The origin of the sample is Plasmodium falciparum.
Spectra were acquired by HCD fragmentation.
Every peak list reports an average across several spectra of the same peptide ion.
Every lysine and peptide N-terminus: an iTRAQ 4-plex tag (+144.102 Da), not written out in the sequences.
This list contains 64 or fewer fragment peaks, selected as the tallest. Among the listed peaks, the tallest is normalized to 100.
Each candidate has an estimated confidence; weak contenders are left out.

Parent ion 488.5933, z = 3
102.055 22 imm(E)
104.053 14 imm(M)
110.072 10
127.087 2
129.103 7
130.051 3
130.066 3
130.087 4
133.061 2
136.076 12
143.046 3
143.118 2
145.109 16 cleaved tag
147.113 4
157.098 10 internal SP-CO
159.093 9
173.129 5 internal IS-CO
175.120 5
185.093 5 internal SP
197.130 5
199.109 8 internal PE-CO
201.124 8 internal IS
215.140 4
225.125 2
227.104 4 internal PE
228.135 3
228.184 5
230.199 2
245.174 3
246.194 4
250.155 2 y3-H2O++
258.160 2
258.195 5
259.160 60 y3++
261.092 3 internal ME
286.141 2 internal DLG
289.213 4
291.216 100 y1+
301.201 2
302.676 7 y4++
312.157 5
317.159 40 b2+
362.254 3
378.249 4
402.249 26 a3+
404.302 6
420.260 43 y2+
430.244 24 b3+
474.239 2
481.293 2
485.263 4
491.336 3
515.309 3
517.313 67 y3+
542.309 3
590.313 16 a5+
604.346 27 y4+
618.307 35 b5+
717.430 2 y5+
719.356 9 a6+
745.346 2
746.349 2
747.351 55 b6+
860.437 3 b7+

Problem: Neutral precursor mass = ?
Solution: Result 1462.758 Da; calc: (m/z − 1.00728) × 3.

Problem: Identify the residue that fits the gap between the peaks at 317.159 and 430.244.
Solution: The gap equals 113.085 and corresponds to leucine or isoleucine (L/I), which has a residue mass of 113.084.

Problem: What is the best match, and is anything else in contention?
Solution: GDLGMEISPEK
Confidence: 0.99
Next best: none

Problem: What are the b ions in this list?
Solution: b2, b3, b5, b6 and b7.

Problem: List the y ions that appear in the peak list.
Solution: y1, y2, y3, y4 and y5.

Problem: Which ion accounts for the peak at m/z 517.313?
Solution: At m/z 517.313 the ion is y3+, which denotes the last 3 residues (PEK), charge 1+.